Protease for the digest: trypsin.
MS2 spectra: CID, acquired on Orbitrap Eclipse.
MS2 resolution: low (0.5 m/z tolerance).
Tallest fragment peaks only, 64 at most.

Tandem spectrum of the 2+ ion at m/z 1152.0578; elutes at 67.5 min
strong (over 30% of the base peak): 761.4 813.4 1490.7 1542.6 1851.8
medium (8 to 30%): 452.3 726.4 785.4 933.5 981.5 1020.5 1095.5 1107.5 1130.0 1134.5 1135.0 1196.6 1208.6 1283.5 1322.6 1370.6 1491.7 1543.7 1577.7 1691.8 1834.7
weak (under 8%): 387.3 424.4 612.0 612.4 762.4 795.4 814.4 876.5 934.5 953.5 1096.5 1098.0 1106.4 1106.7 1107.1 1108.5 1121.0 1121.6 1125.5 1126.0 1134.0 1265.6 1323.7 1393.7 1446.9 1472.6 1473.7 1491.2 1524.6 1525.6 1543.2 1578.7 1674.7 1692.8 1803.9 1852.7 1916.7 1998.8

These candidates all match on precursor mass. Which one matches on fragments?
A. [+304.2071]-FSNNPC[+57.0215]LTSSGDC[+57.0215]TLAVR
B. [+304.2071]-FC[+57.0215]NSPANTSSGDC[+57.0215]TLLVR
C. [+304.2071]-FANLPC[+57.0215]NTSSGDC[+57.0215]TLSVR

Result: B, [+304.2071]-FC[+57.0215]NSPANTSSGDC[+57.0215]TLLVR. Counting the matched b and y ions gives 2 for A, 25 for B and 3 for C.

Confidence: 99%
Identified fragments: 387.3 = y3, 452.3 = b1, 612.4 = b2, 726.4 = b3, 761.4 = y6, 762.4 = y6 M+1, 785.4 = a4, 795.4 = b4-H2O, 813.4 = b4, 814.4 = b4 M+1, 876.5 = y7, 933.5 = y8, 934.5 = y8 M+1, 953.5 = a6, 981.5 = b6, 1020.5 = y9, 1095.5 = b7, 1096.5 = b7 M+1, 1107.5 = y10, 1108.5 = y10 M+1, 1196.6 = b8, 1208.6 = y11, 1265.6 = b9-H2O, 1283.5 = b9, 1322.6 = y12, 1323.7 = y12 M+1, 1370.6 = b10, 1393.7 = y13, 1472.6 = y14-H2O, 1490.7 = y14, 1524.6 = b12-H2O, 1542.6 = b12, 1577.7 = y15, 1578.7 = y15 M+1, 1691.8 = y16, 1692.8 = y16 M+1, 1803.9 = b14, 1834.7 = y17-NH3, 1851.8 = y17, 1852.7 = y17 M+1, 1916.7 = b15